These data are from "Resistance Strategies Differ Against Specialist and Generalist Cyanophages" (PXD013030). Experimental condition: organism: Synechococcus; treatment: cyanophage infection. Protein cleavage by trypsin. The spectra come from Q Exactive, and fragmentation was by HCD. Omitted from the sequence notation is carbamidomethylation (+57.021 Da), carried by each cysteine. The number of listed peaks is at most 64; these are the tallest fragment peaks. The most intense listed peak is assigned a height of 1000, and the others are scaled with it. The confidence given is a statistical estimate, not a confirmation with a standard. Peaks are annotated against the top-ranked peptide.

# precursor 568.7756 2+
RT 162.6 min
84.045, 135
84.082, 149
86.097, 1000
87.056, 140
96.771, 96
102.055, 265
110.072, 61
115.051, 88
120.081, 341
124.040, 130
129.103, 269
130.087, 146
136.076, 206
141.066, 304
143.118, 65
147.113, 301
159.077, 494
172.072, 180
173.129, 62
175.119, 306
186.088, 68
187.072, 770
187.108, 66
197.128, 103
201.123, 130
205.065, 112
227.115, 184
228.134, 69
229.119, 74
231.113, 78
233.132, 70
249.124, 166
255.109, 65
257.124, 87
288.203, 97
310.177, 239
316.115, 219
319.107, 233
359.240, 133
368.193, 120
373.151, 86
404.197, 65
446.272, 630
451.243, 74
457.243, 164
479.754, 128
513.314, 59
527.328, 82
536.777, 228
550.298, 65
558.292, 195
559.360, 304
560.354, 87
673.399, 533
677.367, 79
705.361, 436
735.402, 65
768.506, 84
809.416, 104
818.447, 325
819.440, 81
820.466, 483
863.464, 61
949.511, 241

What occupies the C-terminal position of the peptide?
Lysine, i.e. K.

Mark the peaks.
immonium K-NH3 (84.08), immonium L/I (86.10), a2 (87.06), b2 (115.05), immonium F (120.08), y1-H2O (129.10), y1-NH3 (130.09), immonium Y (136.08), y1 (147.11), b3 (172.07), b4-CH4SO (255.11), y2 (310.18), b4 (319.11), b5-CH4SO (368.19), y3 (457.24), p-CH4SO^2 (536.78), y4 (558.29), y5 (705.36), y6 (818.45)

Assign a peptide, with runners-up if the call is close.
GGGM(+15.99)IFTFYK (0.99)

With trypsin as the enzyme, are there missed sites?
It has none.

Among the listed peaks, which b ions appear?
b2, b3 and b4.